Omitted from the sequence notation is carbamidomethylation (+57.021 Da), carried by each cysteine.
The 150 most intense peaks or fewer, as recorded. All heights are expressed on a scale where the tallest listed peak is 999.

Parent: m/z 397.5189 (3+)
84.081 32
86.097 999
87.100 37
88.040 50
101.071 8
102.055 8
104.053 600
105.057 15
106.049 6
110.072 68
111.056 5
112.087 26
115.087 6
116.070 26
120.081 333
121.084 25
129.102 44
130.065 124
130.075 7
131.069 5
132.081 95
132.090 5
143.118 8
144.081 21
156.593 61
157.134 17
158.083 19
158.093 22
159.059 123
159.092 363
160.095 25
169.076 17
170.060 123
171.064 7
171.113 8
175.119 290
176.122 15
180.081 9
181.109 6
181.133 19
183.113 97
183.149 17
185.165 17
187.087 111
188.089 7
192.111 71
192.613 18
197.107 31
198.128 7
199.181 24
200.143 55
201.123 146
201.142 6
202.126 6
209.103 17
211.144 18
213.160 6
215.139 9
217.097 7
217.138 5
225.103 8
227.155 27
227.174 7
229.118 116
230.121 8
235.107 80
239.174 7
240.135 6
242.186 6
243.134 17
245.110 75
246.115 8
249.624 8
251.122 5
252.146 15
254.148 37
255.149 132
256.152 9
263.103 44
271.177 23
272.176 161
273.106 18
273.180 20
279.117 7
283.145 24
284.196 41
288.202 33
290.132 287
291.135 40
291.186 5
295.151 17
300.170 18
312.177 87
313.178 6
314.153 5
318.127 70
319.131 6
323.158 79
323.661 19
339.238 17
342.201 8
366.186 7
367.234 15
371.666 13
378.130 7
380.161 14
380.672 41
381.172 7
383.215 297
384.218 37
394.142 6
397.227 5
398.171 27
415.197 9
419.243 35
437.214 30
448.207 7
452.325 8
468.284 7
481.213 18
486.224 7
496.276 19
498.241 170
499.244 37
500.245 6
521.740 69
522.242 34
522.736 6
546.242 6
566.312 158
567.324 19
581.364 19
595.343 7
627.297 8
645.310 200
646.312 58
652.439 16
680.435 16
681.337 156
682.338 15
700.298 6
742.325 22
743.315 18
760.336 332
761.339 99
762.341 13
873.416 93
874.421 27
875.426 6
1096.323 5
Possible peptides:
* MWLDFDAHR: 98%
PTMs: none
Chemical formula: C54H75N15O14S
Calculated mass: 1189.5339 Da
Error: +0.8 ppm
Explained intensity: 72%
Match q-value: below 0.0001
Source protein: Aminopeptidase (MXAN_6822, Q1CXD4)
Location: 340-348
Neutral mass: 1189.535 Da
Identified fragments:
86.097  Imm-L/I
87.100  Imm-L/I isotope
88.040  Imm-D
104.053  Imm-M
105.057  Imm-M isotope
110.072  Imm-H
112.087  Imm-R-NH3
120.081  Imm-F
121.084  Imm-F isotope
156.593  y(2)^2
158.093  y(1)-NH3
159.092  Imm-W
160.095  Imm-W isotope
175.119  y(1)
176.122  y(1) isotope
181.109  AH-CO internal
192.111  y(3)^2
192.613  y(3)^2 isotope
201.123  LD-CO internal
202.126  LD-CO internal isotope
209.103  AH internal
229.118  LD internal
230.121  LD internal isotope
235.107  DF-CO internal
249.624  y(4)^2
263.103  DF internal
272.176  WL-CO internal
273.180  WL-CO internal isotope
290.132  a(2)
291.135  a(2) isotope
295.151  y(2)-NH3
300.170  WL internal
312.177  y(2)
313.178  y(2) isotope
314.153  y(5)-H2O^2
318.127  b(2)
319.131  b(2) isotope
323.158  y(5)^2
323.661  y(5)^2 isotope
366.186  y(3)-NH3
371.666  y(6)-H2O^2
378.130  DFD internal
380.672  y(6)^2
381.172  y(6)^2 isotope
383.215  y(3)
384.218  y(3) isotope
415.197  WLD internal
437.214  y(7)^2
481.213  y(4)-NH3
498.241  y(4)
499.244  y(4) isotope
500.245  y(4) 2nd isotope
521.740  y(8)-NH3^2
522.242  y(8)-NH3^2 isotope
546.242  b(4)
627.297  y(5)-H2O
645.310  y(5)
646.312  y(5) isotope
742.325  y(6)-H2O
743.315  y(6)-NH3
760.336  y(6)
761.339  y(6) isotope
762.341  y(6) 2nd isotope
873.416  y(7)
874.421  y(7) isotope
875.426  y(7) 2nd isotope

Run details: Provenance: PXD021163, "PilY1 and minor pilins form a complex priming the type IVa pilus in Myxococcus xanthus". In terms of species, the sample is from Myxococcus xanthus DK 1622. Sample conditions: strain: DK1622 derivative. Digestion: trypsin. The spectra were recorded on Q Exactive.